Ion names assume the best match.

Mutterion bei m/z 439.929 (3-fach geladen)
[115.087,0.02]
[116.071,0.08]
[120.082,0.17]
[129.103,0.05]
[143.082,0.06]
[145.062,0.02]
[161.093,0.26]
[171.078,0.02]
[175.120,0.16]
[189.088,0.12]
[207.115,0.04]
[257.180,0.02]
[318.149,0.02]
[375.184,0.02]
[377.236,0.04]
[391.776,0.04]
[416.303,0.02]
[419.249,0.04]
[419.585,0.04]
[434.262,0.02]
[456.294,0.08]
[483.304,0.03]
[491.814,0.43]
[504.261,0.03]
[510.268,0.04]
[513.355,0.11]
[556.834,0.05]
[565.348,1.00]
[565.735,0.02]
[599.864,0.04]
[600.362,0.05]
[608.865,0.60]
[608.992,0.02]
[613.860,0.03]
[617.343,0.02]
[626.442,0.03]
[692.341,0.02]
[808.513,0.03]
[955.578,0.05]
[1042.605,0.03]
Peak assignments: {"y(1) +R": 175.120, "y(3) +LK": 416.303, "y(4) +P": 513.355, "y(4)++": 257.180, "y(5) +I": 626.442, "y(6)++ +R": 391.776, "y(7)++ +E": 456.294, "y(8)++ +A": 491.814, "y(9)++ +F": 565.348, "y(9)+++": 377.236, "y(10)++ +S": 608.865, "b(2) +TS": 189.088, "b(6)": 692.341, "y(8)-NH3++": 483.304, "y(9)-NH3++": 556.834, "y(10)-H2O++": 599.864, "b(2)-H2O": 171.078, "b(3)-H2O": 318.149, "a(2)": 161.093, "int FAER": 504.261, "immonium F": 120.082, "y(10)-H2O++ 13C": 600.362}
Candidates, best first:
1) TSFAERIPLKR - 99%
PTMs: none; Share of listed intensity explained: 84%; From protein: 3-oxoacyl-[acyl-carrier-protein] reductase (fabG, A0A4P6HGW4); Stretches of unproven order: L9-K10

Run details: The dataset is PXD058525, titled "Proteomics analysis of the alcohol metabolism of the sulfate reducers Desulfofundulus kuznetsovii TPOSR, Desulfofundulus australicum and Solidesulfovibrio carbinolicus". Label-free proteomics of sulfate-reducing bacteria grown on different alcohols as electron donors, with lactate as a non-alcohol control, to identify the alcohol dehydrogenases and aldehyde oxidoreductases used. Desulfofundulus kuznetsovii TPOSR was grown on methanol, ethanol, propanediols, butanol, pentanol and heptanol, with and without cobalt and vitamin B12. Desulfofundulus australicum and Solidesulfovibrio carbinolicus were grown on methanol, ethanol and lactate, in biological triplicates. The protein sample was treated with trypsin for digestion. The instrument was Orbitrap Exploris 480, and the fragmentation method was HCD.